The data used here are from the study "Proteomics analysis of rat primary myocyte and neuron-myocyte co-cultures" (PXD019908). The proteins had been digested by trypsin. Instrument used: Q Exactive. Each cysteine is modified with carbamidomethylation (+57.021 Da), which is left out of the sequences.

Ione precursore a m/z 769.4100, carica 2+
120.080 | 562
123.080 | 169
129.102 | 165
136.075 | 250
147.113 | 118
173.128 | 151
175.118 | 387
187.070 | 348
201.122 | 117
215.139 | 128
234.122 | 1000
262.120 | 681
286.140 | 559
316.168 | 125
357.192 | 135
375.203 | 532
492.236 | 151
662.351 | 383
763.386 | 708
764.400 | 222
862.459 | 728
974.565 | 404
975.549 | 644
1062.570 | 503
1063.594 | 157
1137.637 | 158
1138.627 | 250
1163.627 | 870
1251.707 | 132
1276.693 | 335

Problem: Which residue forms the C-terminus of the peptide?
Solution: The residue is arginine (R).

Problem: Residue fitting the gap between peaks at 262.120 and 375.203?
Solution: That is a gap of 113.083, so it matches leucine or isoleucine (L/I) (residue mass 113.084).

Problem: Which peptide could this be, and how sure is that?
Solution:
* NFLTSLVTGLSTER (very high)

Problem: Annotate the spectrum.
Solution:
- 120.080: imm. F
- 173.128: int(SL-CO)
- 175.118: y1
- 201.122: int(SL)
- 215.139: int(LT)
- 234.122: a2
- 262.120: b2
- 357.192: b3-H2O
- 375.203: b3
- 492.236: y4
- 662.351: y6
- 763.386: y7
- 862.459: y8
- 975.549: y9
- 1062.570: y10
- 1163.627: y11
- 1276.693: y12